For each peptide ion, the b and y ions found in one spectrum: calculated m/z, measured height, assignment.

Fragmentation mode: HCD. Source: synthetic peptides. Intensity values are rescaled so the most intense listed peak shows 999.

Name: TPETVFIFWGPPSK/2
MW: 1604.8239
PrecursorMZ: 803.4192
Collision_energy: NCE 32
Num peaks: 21
147.11 40 y1
199.11 380 b2
234.14 30 y2
328.15 410 b3
331.20 130 y3
428.25 999 y4
429.20 250 b4
485.27 749 y5
528.27 120 b5
671.35 380 y6
675.33 80 b6
752.90 50 y13 2+
788.42 40 b7
818.42 539 y7
931.50 340 y8
935.49 10 b8
1078.57 769 y9
1177.64 250 y10
1278.69 270 y11
1407.73 160 y12
1504.78 20 y13

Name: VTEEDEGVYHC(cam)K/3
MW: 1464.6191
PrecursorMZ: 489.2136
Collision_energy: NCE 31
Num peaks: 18
147.11 150 y1
201.12 380 b2
304.14 100 y4 2+
307.14 799 y2
382.18 200 y6 2+
444.20 769 y3
446.70 140 y7 2+
504.22 140 y8 2+
568.74 330 y9 2+
607.27 999 y4
633.26 240 y10 2+
683.78 500 y11 2+
706.33 180 y5
763.36 969 y6
892.40 340 y7
1007.43 589 y8
1136.47 519 y9
1265.51 40 y10

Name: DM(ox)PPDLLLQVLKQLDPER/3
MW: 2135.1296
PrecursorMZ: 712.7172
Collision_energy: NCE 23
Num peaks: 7
263.07 341 b2
360.12 11 b3
401.21 91 y3
782.97 11 y13 2+
868.47 23 b15 2+
889.01 125 y15 2+
937.54 999 y16 2+

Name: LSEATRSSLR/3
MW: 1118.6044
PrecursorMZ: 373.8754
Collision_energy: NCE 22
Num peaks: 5
201.12 50 b2
360.21 10 y6 2+
395.73 70 y7 2+
460.25 400 y8 2+
503.77 999 y9 2+

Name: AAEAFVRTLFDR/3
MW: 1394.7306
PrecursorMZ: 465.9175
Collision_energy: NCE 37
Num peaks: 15
143.08 539 b2
175.12 999 y1
219.11 130 y3 2+
272.12 140 b3
290.15 70 y2
404.23 120 y6 2+
437.21 170 y3
453.76 150 y7 2+
527.30 290 y8 2+
550.30 120 y4
553.80 30 b10 2+
562.81 919 y9 2+
627.34 999 y10 2+
651.35 290 y5
662.85 390 y11 2+

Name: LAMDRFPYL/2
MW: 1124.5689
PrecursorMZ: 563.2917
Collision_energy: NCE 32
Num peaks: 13
132.10 160 y1
185.13 270 b2
295.17 60 y2
367.69 60 b6 2+
392.22 100 y3
416.21 50 b7 2+
587.30 130 b5
695.39 150 y5
734.37 380 b6
810.41 280 y6
941.45 999 y7
994.48 180 b8
1012.49 599 y8

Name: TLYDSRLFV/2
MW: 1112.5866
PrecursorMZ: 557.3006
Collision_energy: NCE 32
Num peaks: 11
118.09 20 y1
215.14 220 b2
265.15 30 y2
378.20 10 b3
450.23 10 y7 2+
621.37 410 y5
736.40 320 y6
849.45 40 b7
899.46 999 y7
996.51 20 b8
1012.55 40 y8

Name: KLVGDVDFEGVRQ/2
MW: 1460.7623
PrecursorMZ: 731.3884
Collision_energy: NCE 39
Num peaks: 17
147.08 414 y1
242.19 244 b2
303.18 122 y2
341.25 171 b3
398.28 24 b4
402.25 49 y3
459.27 585 y4
513.30 98 b5
588.31 122 y5
727.40 24 b7
735.38 999 y6
850.41 341 y7
949.47 512 y8
1064.50 122 y9
1121.52 731 y10
1220.59 658 y11
1333.67 244 y12

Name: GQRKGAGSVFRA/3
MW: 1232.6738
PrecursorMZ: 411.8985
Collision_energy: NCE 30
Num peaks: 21
186.09 94 b2
246.16 47 y2
246.65 94 y4 2+
264.16 109 b5 2+
299.67 265 b6 2+
328.19 94 b7 2+
342.19 47 b3
393.22 999 y3
421.24 62 b9 2+
446.75 62 y9 2+
470.28 203 b4
492.29 453 y4
524.80 172 y10 2+
527.30 140 b5
579.32 421 y5
588.83 47 y11 2+
598.34 47 b6
636.35 765 y6
655.36 109 b7
707.38 125 y7
764.40 109 y8

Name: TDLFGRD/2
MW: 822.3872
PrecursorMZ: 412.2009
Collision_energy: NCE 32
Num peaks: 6
217.08 470 b2
290.15 20 y2
347.17 390 y3
494.24 999 y4
607.32 899 y5
722.35 300 y6